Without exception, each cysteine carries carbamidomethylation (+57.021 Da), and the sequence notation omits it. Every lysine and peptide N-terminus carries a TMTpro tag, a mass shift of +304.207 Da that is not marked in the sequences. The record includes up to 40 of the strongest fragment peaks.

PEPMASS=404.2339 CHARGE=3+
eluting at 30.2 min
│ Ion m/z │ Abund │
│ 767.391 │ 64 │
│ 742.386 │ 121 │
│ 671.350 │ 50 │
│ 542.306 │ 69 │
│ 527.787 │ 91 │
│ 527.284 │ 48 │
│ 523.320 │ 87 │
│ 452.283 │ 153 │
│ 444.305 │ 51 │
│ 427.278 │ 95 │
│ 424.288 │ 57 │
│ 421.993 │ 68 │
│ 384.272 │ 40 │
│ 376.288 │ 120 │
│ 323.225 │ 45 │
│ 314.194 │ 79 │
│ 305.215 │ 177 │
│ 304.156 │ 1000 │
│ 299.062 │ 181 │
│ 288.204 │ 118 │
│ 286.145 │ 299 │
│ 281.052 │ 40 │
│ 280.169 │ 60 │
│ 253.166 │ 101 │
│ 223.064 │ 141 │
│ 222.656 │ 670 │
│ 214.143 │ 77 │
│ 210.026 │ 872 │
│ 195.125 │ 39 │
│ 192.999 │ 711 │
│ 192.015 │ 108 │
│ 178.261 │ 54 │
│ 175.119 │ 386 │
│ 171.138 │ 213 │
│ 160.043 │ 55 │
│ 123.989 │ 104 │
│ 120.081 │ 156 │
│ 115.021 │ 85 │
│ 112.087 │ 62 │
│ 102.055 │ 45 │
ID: FAEDLRR
ID confidence: very high, 99%
Lower-ranked matches: none in contention
Molecular formula: C47[13C]7H88N14[15N]2O15 | Matched intensity: 35%
Peak labels:
102.055 immonium E
112.087 immonium R-NH3
120.081 immonium F
175.119 y1
214.143 y3-NH3++
222.656 y3++
280.169 y4++
305.215 intact tag
314.194 y2-NH3
424.288 a1
427.278 y3-NH3
444.305 y3
452.283 b1
523.320 b2
542.306 y4-NH3
671.350 y5-NH3
742.386 y6-NH3
767.391 b4

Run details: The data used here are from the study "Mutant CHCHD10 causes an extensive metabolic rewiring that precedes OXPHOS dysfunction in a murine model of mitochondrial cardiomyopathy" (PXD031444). Biological source: Mus musculus. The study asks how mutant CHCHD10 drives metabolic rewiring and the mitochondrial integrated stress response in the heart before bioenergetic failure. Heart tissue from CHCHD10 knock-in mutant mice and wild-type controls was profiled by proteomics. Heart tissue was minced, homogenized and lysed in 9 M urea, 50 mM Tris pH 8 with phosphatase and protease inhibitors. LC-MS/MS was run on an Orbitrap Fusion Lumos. Recorded for this sample: material: heart. Proteolytic enzyme: trypsin. Instrument used: Orbitrap Fusion Lumos. Fragmentation used: HCD.